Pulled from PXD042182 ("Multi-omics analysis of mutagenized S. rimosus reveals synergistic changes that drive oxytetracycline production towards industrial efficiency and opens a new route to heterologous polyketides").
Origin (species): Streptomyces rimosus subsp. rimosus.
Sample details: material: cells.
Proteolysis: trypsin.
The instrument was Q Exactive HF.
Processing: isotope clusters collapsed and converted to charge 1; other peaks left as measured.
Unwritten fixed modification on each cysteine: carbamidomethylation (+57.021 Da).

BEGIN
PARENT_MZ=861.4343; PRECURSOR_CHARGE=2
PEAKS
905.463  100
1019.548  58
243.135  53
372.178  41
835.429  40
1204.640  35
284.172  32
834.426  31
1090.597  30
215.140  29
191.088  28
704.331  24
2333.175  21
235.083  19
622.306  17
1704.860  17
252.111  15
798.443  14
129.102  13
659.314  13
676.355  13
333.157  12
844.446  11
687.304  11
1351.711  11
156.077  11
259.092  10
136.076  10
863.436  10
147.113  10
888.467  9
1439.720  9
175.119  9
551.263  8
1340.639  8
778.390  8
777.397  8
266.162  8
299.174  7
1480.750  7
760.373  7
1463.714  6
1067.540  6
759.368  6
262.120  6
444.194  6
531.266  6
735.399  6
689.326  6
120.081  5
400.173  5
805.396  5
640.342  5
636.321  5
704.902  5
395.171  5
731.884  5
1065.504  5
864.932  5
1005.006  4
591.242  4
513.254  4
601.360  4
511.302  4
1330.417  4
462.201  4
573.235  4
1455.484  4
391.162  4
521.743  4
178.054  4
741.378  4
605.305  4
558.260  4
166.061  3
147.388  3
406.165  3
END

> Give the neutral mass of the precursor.
M = (m/z − 1.00728) × 2 = 1720.854 Da.

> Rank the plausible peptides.
IEEFNALAGHEQVHK
Confidence: confident, 99%

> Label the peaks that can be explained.
y(1)+: 147.113
y(2)+: 284.172
y(4)+: 511.302
y(5)+: 640.342
y(6)+: 777.397
y(7)+: 834.426
y(8)+: 905.463
b(2)+: 243.135
b(3)+: 372.178
b(6)+: 704.331
y(1)-H2O+: 129.102
y(2)-H2O+: 266.162
y(6)-NH3+: 760.373
b(6)-NH3+: 687.304
b(10)-NH3+: 1065.504
a(2)+: 215.140
NAL internal: 299.174
FNA internal: 333.157
EFN internal: 391.162
HEQ internal: 395.171
EEF internal: 406.165
EFNA internal: 462.201
F immonium: 120.081

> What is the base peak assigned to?
m/z: 905.463 | Ion: y(8)+ | Description: the last 8 residues (AGHEQVHK), charge 1+

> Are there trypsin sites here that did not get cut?
None were missed.